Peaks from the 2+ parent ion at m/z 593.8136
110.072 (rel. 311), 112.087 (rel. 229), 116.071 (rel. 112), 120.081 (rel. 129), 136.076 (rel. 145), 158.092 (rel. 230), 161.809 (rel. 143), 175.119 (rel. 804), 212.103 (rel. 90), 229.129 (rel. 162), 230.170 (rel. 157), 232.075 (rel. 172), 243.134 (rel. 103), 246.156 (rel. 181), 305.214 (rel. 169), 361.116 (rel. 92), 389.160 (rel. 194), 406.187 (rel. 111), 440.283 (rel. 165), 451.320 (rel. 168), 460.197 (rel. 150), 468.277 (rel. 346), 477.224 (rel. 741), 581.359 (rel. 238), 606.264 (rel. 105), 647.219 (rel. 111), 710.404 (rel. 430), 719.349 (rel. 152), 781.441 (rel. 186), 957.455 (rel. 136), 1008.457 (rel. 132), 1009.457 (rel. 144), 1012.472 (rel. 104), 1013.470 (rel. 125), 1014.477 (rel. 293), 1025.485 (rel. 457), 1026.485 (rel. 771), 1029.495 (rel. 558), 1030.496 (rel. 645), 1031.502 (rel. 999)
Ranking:
  (tmtpro)-YIEAC(cam)AR 99%
Formula: C45[13C]7H84N12[15N]2O15S; Explained intensity: 48%; Backbone bonds with an ion: 6 of 6; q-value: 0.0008; Protein's organism: Homo sapiens; Observed mass: 1185.613 Da; Stretches of unproven order: none
What each peak is: [(112.09, "immonium R-NH3"), (136.08, "immonium Y"), (158.09, "y1-NH3"), (175.12, "y1"), (229.13, "y2-NH3"), (232.08, "AC(cam) internal"), (243.13, "IE internal"), (246.16, "y2"), (305.21, "tag ion"), (361.12, "EAC(cam) internal"), (389.16, "y3-NH3"), (406.19, "y3"), (440.28, "a1"), (460.20, "y4-NH3"), (468.28, "b1"), (477.22, "y4"), (581.36, "b2"), (606.26, "y5"), (710.40, "b3"), (719.35, "y6"), (781.44, "b4")]

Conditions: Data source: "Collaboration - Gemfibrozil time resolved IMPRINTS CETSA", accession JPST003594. Derived from Homo sapiens. Conditions of this sample: strain: PC3; fraction: 7. For digestion, trypsin was used. Data were collected with HCD fragmentation on Q Exactive.